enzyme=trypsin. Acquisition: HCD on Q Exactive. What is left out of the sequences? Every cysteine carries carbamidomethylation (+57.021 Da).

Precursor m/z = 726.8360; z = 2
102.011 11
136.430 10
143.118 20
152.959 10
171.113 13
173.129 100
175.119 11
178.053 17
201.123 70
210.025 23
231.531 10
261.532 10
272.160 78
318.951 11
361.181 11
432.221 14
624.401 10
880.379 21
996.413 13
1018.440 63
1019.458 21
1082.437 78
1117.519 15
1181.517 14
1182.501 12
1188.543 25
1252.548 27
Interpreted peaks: a2 at 173.129, b3 at 272.160, y10 at 1082.437, b2 at 201.123, y10-CH4SO at 1018.440, y12 at 1252.548, y12-CH4SO at 1188.543, y8 at 880.379, VA-CO internal at 143.118, y11-CH4SO at 1117.519, y4 at 432.221, y11 at 1181.517, VA internal at 171.113, y3 at 361.181, y1 at 175.119
Best match: TVAVSDEM(ox)TAAGER
Estimated confidence: 95%
Elemental formula: C57H97N17O25S | Calculated monoisotopic mass: 1451.6562 Da | Explained intensity: 78% | Backbone bonds with an ion: 7 of 13 | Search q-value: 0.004 | Neutral mass: 1451.657 Da